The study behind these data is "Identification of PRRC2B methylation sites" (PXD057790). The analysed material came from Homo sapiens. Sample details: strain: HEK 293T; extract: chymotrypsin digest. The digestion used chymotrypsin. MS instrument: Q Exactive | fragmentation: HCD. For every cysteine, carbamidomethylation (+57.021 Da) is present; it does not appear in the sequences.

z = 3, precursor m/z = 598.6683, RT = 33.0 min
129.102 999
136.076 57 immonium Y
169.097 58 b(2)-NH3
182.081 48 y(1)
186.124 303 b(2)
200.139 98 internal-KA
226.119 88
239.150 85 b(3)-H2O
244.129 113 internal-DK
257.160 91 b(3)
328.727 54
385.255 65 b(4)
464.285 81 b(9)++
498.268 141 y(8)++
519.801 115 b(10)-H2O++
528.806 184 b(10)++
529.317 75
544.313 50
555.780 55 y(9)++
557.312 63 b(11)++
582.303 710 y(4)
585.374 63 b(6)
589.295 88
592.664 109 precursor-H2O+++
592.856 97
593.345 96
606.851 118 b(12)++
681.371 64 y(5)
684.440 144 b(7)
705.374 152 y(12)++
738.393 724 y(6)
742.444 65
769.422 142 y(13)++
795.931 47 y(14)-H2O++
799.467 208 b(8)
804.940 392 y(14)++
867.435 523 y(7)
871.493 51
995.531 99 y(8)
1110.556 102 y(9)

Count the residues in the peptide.
Number of residues: 16.

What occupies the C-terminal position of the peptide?
Tyrosine, i.e. Y.

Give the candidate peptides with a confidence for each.
- GKAKSIVDKEGVPRFY: 0.99

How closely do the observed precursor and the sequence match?
Referenced to the computed m/z of 598.6685, the error is -0.3 ppm.

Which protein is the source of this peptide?
Eukaryotic translation initiation factor 3 subunit C-like protein (EIF3CL, B5ME19), residues 91 to 106; the same sequence is also encoded elsewhere (other genes: 1).

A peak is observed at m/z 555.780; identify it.
m/z 555.780 represents y(9)++, namely the last 9 residues (DKEGVPRFY), charge 2+.

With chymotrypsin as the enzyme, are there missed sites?
1, namely after F15.